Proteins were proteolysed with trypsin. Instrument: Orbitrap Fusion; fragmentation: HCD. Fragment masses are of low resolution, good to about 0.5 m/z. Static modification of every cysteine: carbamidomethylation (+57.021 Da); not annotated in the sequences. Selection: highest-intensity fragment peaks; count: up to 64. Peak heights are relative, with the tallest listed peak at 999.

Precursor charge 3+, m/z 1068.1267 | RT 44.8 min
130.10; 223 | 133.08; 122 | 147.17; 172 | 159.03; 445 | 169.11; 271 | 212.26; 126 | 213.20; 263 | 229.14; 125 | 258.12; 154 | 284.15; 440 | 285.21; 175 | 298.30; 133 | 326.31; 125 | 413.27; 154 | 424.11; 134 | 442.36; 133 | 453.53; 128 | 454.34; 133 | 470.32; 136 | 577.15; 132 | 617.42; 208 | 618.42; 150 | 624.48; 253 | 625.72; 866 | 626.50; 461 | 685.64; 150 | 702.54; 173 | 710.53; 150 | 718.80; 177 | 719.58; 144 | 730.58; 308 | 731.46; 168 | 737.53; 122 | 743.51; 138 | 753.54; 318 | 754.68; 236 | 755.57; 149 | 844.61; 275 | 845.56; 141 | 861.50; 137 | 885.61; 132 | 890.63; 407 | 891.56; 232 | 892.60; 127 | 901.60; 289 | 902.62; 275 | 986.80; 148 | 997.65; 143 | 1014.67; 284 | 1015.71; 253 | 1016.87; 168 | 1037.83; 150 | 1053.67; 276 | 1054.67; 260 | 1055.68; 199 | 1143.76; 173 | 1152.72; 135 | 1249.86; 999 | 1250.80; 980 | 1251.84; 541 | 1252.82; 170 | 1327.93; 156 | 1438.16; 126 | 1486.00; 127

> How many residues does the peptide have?
28 residues in total.

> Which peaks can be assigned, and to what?
577.15 is y9++; 617.42 is b5; 624.48 is y5; 625.72 is y10++; 702.54 is a6; 718.80 is y11++; 730.58 is b6; 731.46 is b6 iso1; 753.54 is y6; 844.61 is b7; 845.56 is b7 iso1; 890.63 is y7; 891.56 is y7 iso1; 901.60 is b8; 997.65 is b9-NH3; 1014.67 is b9; 1053.67 is y8; 1152.72 is y9; 1249.86 is y10; 1250.80 is y10 iso1

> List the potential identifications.
GFCHDLNGIQGGNNPDAWPVYHEGCMEK (confident, 99%)

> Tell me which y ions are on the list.
y5, y6, y7, y8, y9, y10 and y11.

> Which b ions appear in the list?
b5, b6, b7, b8 and b9.

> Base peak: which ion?
Peak at m/z 1249.86, assigned y10: the last 10 residues (PVYHEGCMEK), charge 1+.

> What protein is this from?
Tetraspanin (CD82, A0A8W4F916), residues 215 to 242; the same sequence is also encoded elsewhere (other genes: 1).